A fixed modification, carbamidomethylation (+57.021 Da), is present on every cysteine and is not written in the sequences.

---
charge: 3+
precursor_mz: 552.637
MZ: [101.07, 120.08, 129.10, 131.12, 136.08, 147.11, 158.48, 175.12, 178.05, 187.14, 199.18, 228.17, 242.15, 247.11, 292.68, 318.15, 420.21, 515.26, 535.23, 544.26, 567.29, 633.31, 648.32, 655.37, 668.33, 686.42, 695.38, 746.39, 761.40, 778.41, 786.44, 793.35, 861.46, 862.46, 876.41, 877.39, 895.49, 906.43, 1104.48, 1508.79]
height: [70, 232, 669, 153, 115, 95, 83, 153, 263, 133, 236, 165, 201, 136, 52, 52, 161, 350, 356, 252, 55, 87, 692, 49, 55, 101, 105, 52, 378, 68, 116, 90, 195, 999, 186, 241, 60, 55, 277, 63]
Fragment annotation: imm Q (101.07); y1-H2O (129.10); y1 (147.11); b2 (228.17); y4 (420.21); y5 (535.23); internal-PNQQV (567.29); y6 (648.32); internal-PNQQVT (668.33); b6 (695.38); b14-H2O²⁺ (746.39); y7 (761.40); y8 (862.46); b8 (895.49)
Sequence: VKPNQQVTIIDSEGK
Certainty: 0.99
Modifications: none
Formula: C71H122N20O25
Cleavages seen: 8 of 14
Taxon: Escherichia coli

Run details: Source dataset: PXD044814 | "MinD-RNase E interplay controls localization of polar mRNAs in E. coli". Source organism: Escherichia coli. Experimental condition: strain: chi1488 (minicell-producing); material: minicells (cell poles); extract: anti-GFP pull-down of MS2-GFP-bound RNA, on-bead tryptic digest. Protease for the digest: trypsin. Note that the instrument was Q Exactive Plus. Peaks come from MaxQuant's processed lists, in which most multiply charged fragments are given as 1+.